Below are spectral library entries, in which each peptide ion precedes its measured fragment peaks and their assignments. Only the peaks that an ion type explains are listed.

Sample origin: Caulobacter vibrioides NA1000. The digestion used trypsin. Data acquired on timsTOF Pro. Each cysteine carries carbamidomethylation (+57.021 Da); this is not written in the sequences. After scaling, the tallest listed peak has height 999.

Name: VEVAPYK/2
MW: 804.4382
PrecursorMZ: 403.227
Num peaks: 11
201.125 41 a2
292.164 116 y2-H2O
310.178 201 y2
389.220 68 y3-H2O
397.209 49 int(EVAP)
407.228 999 y3
431.227 33 int(VAPY)
478.264 264 y4
577.337 234 y5
688.364 43 y6-H2O
706.375 331 y6
Probability correct: 99%